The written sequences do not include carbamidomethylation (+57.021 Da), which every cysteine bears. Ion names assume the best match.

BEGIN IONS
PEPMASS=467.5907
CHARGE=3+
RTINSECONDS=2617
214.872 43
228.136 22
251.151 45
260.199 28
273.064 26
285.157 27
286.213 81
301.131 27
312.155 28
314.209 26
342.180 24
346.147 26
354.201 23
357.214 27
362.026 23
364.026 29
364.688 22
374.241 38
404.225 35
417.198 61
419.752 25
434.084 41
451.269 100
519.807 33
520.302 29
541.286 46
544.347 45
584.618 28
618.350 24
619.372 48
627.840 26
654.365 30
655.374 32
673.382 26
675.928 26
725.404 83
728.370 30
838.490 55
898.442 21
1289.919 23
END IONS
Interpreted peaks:
m/z 260.199: y2
m/z 285.157: int. GLN
m/z 286.213: a2
m/z 314.209: b2
m/z 357.214: y3-NH3
m/z 364.688: b5²⁺
m/z 374.241: y3
m/z 451.269: b3
m/z 544.347: y5
m/z 627.840: b10²⁺
m/z 655.374: y6-H2O
m/z 673.382: y6
m/z 728.370: b5
Proposed peptide: K[Lactyl]LHYNEGLNIK
Estimated confidence: probable
Molecular formula: C63H101N17O19 | Theoretical neutral mass: 1399.7460 Da | Precursor mass error: +3.1 ppm | Backbone bonds with an ion: 7 of 10 | Measured neutral mass: 1399.750 Da

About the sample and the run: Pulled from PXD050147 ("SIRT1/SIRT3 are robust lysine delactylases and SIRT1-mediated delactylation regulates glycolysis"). Sample source (organism): Homo sapiens. Experimental condition: strain: HepG2; material: cells; health: hepatoblastoma; genotype: wild type; extract: lysine lactylation peptide enrichment (pan anti-Kla). The peptides result from digestion with trypsin. Fragment spectra were generated by HCD and measured on Q Exactive HF.